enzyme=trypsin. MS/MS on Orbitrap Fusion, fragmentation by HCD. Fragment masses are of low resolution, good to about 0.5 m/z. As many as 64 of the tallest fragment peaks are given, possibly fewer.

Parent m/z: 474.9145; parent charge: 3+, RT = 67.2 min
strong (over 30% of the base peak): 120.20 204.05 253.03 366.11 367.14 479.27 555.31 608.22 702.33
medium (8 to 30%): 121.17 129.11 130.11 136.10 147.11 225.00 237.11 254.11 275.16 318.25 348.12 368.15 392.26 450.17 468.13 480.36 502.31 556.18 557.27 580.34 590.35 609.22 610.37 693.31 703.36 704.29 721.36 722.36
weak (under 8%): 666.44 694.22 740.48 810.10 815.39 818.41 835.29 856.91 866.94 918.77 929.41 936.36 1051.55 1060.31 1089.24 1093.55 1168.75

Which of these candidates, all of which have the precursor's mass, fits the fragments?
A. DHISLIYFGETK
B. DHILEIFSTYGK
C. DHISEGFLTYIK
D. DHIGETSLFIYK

DHILEIFSTYGK, candidate B. Counting the matched b and y ions gives 3 for A, 13 for B, 6 for C and 5 for D.

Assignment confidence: secure
Fragment annotation:
- y1, 147.11
- y2, 204.05
- y3, 367.14
- y4, 468.13
- y5, 555.31
- y6, 702.33
- y7, 815.39
- b2, 253.03
- b3, 366.11
- b4, 479.27
- b5, 608.22
- b6, 721.36
- y1-H2O, 129.11
- y4-H2O, 450.17
- b3-H2O, 348.12
- a2, 225.00
- imm(F), 120.20
- imm(Y), 136.10
- y3 isotope, 368.15
- b4 isotope, 480.36
- y5 isotope, 556.18
- b5 isotope, 609.22
- b6 isotope, 722.36